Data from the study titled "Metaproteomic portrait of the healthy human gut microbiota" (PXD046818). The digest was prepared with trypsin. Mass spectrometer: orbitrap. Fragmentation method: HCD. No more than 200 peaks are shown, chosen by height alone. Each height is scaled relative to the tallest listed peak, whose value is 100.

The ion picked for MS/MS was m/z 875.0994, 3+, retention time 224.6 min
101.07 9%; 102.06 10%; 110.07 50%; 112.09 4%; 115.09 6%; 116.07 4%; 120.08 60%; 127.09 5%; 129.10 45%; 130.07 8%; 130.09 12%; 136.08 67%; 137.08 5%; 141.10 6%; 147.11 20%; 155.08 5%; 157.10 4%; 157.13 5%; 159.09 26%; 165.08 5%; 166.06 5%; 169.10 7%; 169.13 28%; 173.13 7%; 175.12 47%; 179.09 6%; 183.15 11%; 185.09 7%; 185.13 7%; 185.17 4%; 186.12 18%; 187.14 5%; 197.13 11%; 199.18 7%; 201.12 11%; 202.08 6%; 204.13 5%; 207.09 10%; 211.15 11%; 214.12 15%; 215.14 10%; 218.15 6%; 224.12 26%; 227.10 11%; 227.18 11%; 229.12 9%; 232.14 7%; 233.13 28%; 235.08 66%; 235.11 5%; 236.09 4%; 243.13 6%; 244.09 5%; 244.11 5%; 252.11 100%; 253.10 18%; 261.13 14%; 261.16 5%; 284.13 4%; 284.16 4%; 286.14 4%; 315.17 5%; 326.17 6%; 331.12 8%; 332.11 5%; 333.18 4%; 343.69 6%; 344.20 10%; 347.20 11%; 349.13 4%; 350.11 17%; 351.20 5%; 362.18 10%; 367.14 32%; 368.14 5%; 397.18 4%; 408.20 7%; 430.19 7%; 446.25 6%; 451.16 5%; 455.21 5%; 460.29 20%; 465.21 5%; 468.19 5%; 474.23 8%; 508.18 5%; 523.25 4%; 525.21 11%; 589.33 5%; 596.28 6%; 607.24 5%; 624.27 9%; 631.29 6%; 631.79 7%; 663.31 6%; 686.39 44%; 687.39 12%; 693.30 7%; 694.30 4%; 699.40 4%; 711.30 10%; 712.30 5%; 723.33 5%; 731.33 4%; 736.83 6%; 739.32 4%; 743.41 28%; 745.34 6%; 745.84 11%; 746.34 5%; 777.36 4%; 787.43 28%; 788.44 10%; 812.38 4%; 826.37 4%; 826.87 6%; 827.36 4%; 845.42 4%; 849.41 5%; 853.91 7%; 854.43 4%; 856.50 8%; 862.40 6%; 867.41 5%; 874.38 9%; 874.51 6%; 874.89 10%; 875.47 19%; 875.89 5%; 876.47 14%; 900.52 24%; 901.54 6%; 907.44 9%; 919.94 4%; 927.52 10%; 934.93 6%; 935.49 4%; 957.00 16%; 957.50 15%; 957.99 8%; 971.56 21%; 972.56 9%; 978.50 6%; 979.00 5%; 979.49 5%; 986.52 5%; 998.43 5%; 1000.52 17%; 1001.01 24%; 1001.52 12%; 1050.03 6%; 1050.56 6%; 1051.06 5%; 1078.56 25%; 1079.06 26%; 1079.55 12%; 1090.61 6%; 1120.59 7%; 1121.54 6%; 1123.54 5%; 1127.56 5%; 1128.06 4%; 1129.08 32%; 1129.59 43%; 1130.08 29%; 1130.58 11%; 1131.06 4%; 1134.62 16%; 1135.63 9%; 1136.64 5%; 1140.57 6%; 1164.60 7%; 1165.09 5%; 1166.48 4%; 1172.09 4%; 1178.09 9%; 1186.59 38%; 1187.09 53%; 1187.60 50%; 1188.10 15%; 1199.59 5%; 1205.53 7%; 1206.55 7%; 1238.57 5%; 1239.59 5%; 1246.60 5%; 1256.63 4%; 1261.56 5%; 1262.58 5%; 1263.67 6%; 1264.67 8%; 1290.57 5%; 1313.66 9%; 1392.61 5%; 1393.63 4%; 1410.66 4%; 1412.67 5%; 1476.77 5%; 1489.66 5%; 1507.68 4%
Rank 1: no peptide assigned
Precursor neutral mass: 2622.276 Da